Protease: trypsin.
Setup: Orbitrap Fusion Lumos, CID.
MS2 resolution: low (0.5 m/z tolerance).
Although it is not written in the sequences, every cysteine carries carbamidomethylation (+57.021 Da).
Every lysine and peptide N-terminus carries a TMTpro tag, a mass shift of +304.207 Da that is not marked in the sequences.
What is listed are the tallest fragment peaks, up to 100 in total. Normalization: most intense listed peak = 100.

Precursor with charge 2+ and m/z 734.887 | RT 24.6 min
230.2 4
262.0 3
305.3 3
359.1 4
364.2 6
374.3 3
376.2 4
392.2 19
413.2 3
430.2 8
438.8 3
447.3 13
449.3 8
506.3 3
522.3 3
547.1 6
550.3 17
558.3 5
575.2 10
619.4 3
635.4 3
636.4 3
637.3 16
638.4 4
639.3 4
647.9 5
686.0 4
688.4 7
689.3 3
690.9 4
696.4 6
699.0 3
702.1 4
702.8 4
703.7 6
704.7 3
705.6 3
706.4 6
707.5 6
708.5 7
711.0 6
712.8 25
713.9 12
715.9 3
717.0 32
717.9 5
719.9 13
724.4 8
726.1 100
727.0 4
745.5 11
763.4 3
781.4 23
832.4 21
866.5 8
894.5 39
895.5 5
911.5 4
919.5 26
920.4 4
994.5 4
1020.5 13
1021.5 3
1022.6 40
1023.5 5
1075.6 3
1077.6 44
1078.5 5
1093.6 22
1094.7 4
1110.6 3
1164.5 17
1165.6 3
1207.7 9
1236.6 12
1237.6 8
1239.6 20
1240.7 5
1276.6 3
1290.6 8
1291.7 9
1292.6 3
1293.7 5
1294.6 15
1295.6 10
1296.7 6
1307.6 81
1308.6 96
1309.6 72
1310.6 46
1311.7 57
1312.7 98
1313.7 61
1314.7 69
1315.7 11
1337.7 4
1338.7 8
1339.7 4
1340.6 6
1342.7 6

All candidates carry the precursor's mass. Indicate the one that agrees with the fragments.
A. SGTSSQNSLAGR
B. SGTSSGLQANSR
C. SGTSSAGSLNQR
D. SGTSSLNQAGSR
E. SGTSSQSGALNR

The answer is B.

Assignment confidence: confident, 99%
Annotated peaks:
262.0,y2
359.1,y3-NH3
376.2,y3
392.2,b1
430.2,y4-NH3
447.3,y4
449.3,b2
522.3,a3
550.3,b3
558.3,y5-NH3
575.2,y5
619.4,b4-H2O
637.3,b4
638.4,b4 isotope
688.4,y6
689.3,y6 isotope
696.4,a5
706.4,b5-H2O
724.4,b5
726.1,p-H2O++
745.5,y7
763.4,b6-H2O
781.4,b6
832.4,y8
866.5,a7
894.5,b7
895.5,b7 isotope
919.5,y9
920.4,y9 isotope
994.5,a8
1020.5,y10
1021.5,y10 isotope
1022.6,b8
1023.5,b8 isotope
1075.6,b9-H2O
1077.6,y11
1078.5,y11 isotope
1093.6,b9
1094.7,b9 isotope
1207.7,b10
1276.6,b11-H2O
1294.6,b11
1295.6,b11 isotope